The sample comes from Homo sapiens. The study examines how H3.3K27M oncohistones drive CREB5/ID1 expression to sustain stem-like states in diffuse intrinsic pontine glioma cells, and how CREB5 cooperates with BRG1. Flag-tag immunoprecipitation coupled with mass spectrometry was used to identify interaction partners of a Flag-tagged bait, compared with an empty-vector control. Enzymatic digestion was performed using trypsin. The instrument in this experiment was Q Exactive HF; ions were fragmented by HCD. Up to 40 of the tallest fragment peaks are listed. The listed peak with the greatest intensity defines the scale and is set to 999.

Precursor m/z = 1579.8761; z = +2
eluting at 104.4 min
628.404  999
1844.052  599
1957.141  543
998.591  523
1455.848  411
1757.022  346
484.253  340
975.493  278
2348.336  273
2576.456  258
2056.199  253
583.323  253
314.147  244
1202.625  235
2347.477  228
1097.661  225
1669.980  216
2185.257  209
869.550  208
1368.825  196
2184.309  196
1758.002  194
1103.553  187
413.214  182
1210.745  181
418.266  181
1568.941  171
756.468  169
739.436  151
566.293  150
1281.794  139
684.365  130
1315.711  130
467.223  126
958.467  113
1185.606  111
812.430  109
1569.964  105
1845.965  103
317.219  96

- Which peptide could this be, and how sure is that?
  * NAQVAVTQYQVLSSTLSSALVELQPITGIK | 99%

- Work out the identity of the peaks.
  628.404	y(6)
1844.052	y(18)
1957.141	y(19)
998.591	y(9)
1455.848	y(14)
1757.022	y(17)
484.253	b(5)
975.493	b(9)
2576.456	y(24)
2056.199	y(20)
583.323	b(6)
314.147	b(3)
1202.625	b(11)
1097.661	y(10)
1669.980	y(16)
869.550	y(8)
1368.825	y(13)
1103.553	b(10)
413.214	b(4)
1210.745	y(11)
418.266	y(4)
1568.941	y(15)
756.468	y(7)
739.436	y(7)-NH3
566.293	b(6)-NH3
1281.794	y(12)
684.365	b(7)
1315.711	b(12)
467.223	b(5)-NH3
958.467	b(9)-NH3
1185.606	b(11)-NH3
812.430	b(8)
317.219	y(3)

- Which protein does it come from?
  Pseudouridylate synthase RPUSD4, mitochondrial (RPUSD4, Q96CM3), residues 239 to 268.

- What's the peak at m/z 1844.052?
  The signal at m/z 1844.052 corresponds to y(18), namely the last 18 residues (SSTLSSALVELQPITGIK), charge 1+.

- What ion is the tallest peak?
  m/z 628.404 is identified as y(6), representing the last 6 residues (PITGIK), charge 1+.

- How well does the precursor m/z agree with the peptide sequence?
  Theory gives m/z 1579.8690; the error is then +4.5 ppm.